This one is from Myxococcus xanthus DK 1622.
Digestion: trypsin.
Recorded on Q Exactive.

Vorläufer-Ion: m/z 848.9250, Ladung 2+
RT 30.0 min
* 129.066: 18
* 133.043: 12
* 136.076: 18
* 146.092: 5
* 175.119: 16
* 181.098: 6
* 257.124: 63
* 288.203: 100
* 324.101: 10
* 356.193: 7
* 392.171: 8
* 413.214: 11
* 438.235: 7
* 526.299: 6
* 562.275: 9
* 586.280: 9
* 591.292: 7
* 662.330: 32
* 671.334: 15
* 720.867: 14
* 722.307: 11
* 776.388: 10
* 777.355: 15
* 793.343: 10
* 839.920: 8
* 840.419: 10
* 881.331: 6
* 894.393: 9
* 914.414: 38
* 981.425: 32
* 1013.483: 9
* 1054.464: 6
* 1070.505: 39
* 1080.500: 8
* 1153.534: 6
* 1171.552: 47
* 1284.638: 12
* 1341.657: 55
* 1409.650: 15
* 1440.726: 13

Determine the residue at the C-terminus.
R, arginine.

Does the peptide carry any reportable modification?
No reportable modification.

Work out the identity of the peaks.
ion	m/z
y1 +R	175.119
y2 +L	288.203
y5 +GMD	591.292
y6 +A	662.330
y7 +D	777.355
y8 +H	914.414
y9 +V	1013.483
y10 +G	1070.505
y11 +T	1171.552
y11(2+)	586.280
y12 +L	1284.638
y13 +G	1341.657
y13(2+)	671.334
y14 +V	1440.726
y14(2+)	720.867
b2 +GA	129.066
b3 +Q	257.124
b4 +V	356.193
b5 +G	413.214
b6 +L	526.299
b15	1409.650
y11-H2O	1153.534
y15-NH3(2+)	776.388
precursor-H2O(2+)	839.920
precursor-NH3(2+)	840.419

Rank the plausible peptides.
GAQVGLTGVHDAGMDLR
Confidence: near certain

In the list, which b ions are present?
b2, b3, b4, b5, b6 and b15.

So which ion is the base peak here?
At m/z 288.203 the ion is y2, which denotes the last 2 residues (LR), charge 1+.

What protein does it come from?
Lipoprotein (MXAN_0659, Q1DEJ6), residues 282 to 298.